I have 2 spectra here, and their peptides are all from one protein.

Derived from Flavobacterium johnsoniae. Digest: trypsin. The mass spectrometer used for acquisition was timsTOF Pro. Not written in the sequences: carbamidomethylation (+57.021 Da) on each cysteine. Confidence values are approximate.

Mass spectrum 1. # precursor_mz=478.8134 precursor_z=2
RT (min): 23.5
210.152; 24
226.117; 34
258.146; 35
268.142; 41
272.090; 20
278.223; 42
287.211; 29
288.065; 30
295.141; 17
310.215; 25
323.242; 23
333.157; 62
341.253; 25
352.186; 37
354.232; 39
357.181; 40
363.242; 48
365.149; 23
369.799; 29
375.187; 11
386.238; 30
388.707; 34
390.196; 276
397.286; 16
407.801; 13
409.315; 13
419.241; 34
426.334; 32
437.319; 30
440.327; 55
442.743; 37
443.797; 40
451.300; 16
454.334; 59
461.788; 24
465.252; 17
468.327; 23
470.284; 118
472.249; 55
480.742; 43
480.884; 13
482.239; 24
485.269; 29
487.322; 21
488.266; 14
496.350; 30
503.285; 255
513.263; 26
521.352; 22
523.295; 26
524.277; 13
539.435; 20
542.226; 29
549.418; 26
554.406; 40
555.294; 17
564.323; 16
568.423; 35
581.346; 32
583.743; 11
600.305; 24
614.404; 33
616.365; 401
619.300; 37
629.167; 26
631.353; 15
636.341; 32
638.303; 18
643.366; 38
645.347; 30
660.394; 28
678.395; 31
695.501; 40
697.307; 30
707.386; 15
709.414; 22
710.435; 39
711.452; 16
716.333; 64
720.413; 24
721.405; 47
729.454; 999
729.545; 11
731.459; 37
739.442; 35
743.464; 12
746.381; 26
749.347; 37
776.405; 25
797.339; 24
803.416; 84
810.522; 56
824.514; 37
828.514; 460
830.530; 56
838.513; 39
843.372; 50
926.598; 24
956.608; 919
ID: KVLLIGADK
Confidence: 0.98
Ions assigned: {"323.242": "b_3-H2O", "341.253": "b_3", "390.196": "y_4", "437.319": "b_4-NH3", "454.334": "b_4", "485.269": "y_5-H2O", "503.285": "y_5", "549.418": "b_5-H2O", "616.365": "y_6", "711.452": "y_7-H2O", "729.454": "y_7", "810.522": "b_8", "828.514": "y_8", "956.608": "precursor"}

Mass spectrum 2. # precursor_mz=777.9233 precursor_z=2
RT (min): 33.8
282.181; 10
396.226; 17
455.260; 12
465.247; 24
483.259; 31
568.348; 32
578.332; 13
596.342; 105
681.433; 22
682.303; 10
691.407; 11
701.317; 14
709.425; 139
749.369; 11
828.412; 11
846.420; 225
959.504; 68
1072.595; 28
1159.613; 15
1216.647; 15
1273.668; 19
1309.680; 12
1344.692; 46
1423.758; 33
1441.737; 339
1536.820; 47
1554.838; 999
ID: IPAGGSLIPASEDTVK
Confidence: 0.99
Ions assigned: {"282.181": "b_3", "396.226": "b_5", "455.260": "a_6", "465.247": "b_6-H2O", "483.259": "b_6", "568.348": "a_7", "578.332": "b_7-H2O", "596.342": "b_7", "681.433": "a_8", "691.407": "b_8-H2O", "709.425": "b_8", "749.369": "y_7", "828.412": "y_8-H2O", "846.420": "y_8", "959.504": "y_9", "1072.595": "y_10", "1159.613": "y_11", "1216.647": "y_12", "1273.668": "y_13", "1309.680": "b_14", "1344.692": "y_14", "1423.758": "y_15-H2O", "1441.737": "y_15", "1554.838": "precursor"}

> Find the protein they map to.
Beta-ketoacyl-[acyl-carrier-protein] synthase III (fabH, A0A1M5TIL7).

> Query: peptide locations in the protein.
KVLLIGADK (137-145), IPAGGSLIPASEDTVK (196-211).

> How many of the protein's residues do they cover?
25/332 residues (8%).